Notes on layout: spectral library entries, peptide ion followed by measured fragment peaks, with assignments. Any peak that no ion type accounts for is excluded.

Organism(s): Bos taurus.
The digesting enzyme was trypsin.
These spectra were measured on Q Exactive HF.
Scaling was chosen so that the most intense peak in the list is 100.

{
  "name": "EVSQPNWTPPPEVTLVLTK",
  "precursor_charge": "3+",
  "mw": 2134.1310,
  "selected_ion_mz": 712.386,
  "ms2": [[147.11, 11.2, "y1"], [159.09, 30.0, "imm. W"], [195.11, 11.9, "int. PP"], [198.09, 13.6, "int. SQ-H2O"], [201.12, 38.7, "a2"], [212.10, 33.3, "int. PN"], [216.10, 22.6, "int. SQ"], [227.10, 12.8, "int. PE"], [229.12, 17.8, "b2"], [248.16, 13.0, "y2"], [297.16, 8.6, "int. VSQ-H2O"], [298.14, 11.2, "b3-H2O"], [315.17, 9.7, "int. VSQ"], [326.17, 9.8, "int. PEV"], [361.24, 8.6, "y3"], [398.18, 23.6, "int. PNW"], [426.20, 13.0, "b4-H2O"], [444.21, 9.4, "b4"], [499.23, 15.7, "int. PNWT"], [500.31, 26.6, "y9++"], [548.83, 85.2, "y10++"], [597.36, 100.0, "y11++"], [639.37, 9.5, "y12-NH3++"], [773.51, 13.2, "y7"], [924.43, 10.1, "b8-H2O"], [942.43, 13.0, "b8"], [999.61, 44.8, "y9"], [1096.66, 53.3, "y10"], [1193.72, 69.7, "y11"]]
}
Est. probability: 99%

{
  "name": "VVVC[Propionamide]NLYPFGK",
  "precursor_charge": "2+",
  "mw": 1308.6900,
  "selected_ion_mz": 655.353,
  "ms2": [[120.08, 30.4, "imm. F"], [129.10, 33.5, "y1-H2O"], [136.08, 29.8, "imm. Y"], [147.11, 12.5, "y1"], [171.15, 73.9, "a2"], [199.14, 67.0, "b2"], [204.13, 13.4, "y2"], [228.14, 13.1, "int. NL"], [448.25, 100.0, "y4"], [611.32, 29.4, "y5"], [838.44, 22.1, "y7"], [1012.49, 22.8, "y8"], [1111.56, 13.1, "y9"]]
}
Est. probability: 99%

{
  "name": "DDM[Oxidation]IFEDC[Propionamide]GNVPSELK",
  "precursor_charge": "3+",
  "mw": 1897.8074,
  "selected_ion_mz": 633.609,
  "ms2": [[147.11, 15.6, "y1"], [260.20, 12.1, "y2"], [287.16, 7.0, "y5++"], [314.10, 8.1, "b3-CH4SO"], [314.13, 16.3, "int. PSE"], [378.09, 54.2, "b3"], [427.22, 11.8, "int. PSEL"], [476.27, 8.1, "y4"], [491.18, 17.2, "b4"], [573.32, 100.0, "y5"], [638.24, 10.4, "b5"], [672.40, 12.4, "y6"], [786.44, 11.5, "y7"], [843.45, 18.1, "y8"]]
}
Est. probability: 99%

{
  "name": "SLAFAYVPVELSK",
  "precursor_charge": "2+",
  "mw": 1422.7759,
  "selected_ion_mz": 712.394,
  "ms2": [[102.05, 5.9, "imm. E"], [120.08, 22.5, "imm. F"], [136.08, 7.0, "imm. Y"], [147.11, 4.9, "y1"], [169.13, 6.3, "int. VP-CO"], [173.13, 56.0, "a2"], [191.12, 18.8, "int. AF-CO"], [197.13, 10.4, "int. VP"], [201.12, 85.9, "b2"], [219.11, 22.1, "int. AF"], [234.14, 7.5, "y2"], [235.11, 5.5, "int. AY"], [254.15, 7.7, "b3-H2O"], [272.16, 60.3, "b3"], [290.15, 11.7, "int. AFA"], [326.17, 18.3, "int. PVE"], [347.23, 9.7, "y3"], [382.18, 6.6, "int. FAY"], [391.23, 7.4, "a4"], [401.22, 8.2, "b4-H2O"], [419.23, 5.9, "b4"], [439.26, 15.0, "int. PVEL"], [472.25, 11.5, "b5-H2O"], [476.27, 12.9, "y4"], [490.26, 5.4, "b5"], [526.29, 6.5, "int. PVELS"], [654.38, 5.4, "y6-H2O"], [672.39, 100.0, "y6"], [771.46, 30.1, "y7"], [934.52, 43.2, "y8"], [1005.56, 38.2, "y9"], [1152.63, 15.4, "y10"], [1223.66, 8.3, "y11"]]
}
Est. probability: 99%

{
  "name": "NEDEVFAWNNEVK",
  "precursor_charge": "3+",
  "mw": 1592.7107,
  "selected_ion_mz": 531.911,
  "ms2": [[120.08, 100.0, "imm. F"], [129.10, 24.1, "y1-H2O"], [130.09, 14.4, "y1-NH3"], [147.11, 18.4, "y1"], [159.09, 61.6, "imm. W"], [216.10, 12.1, "a2"], [244.09, 22.0, "b2"], [245.08, 12.0, "int. ED"], [246.18, 14.7, "y2"], [344.14, 15.9, "int. DEV"], [358.13, 10.3, "int. NNE"], [386.69, 10.0, "y6-NH3++"], [488.16, 27.0, "b4"], [489.27, 14.6, "y4"], [587.23, 12.2, "b5"], [603.31, 54.9, "y5"], [666.81, 51.2, "y11-H2O++"], [789.39, 30.2, "y6"], [860.43, 20.8, "y7"]]
}
Est. probability: 99%